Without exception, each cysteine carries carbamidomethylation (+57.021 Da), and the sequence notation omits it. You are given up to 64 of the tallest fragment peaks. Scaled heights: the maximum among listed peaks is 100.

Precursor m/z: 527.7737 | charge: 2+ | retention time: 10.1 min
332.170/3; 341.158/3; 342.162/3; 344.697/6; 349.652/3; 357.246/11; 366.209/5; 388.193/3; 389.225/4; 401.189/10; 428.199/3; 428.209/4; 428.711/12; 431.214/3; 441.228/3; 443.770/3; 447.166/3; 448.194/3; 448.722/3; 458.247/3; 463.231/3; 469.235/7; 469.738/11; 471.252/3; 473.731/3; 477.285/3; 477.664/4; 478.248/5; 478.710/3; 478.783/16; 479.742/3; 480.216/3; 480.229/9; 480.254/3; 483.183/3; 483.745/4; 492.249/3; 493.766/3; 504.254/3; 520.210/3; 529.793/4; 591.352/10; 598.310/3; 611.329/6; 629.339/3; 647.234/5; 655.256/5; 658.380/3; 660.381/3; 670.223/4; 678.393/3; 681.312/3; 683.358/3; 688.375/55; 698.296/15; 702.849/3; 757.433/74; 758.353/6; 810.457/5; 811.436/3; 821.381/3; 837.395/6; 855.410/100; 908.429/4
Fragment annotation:
- y3, 357.25
- y5, 591.35
- y6, 758.35
- y7, 855.41
- y7^2+, 428.21
- y8^2+, 492.25
- b6, 698.30
- b6^2+, 349.65
- b8, 908.43
- y4-NH3, 477.29
- y6-H3PO4, 660.38
- y7-H3PO4, 757.43
- y7-H2O, 837.40
- y8-NH3^2+, 483.75
- b4-H3PO4, 366.21
- b4-NH3, 447.17
- b8-H3PO4, 810.46
- precursor-H3PO4^2+, 478.78
- PHP internal, 332.17
Top hit: AKPS[+79.9663]PHPIK 99%
Modifications: phosphorylation on S4; Monoisotopic mass: 1053.5372 Da; Mass error: -4.2 ppm; Matched intensity: 54%; Bond coverage: 6 of 8; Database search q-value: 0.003; Protein match: MYND-type zinc finger-containing chromatin reader ZMYND8 (ZMYND8, Q9ULU4); Location: 679-687; Species: Homo sapiens; Neutral mass: 1053.533 Da

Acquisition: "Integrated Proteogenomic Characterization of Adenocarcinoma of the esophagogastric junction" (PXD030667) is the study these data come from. Material from Homo sapiens was analysed. Proteogenomic study of adenocarcinoma of the esophagogastric junction (AEG), profiling the proteome and phosphoproteome of tumor tissues and paired normal adjacent tissues from 103 untreated patients. Tumor versus normal differences and proteomic subtypes of tumors were examined. The digesting enzyme was trypsin. The experiment used autoflex as its mass spectrometer.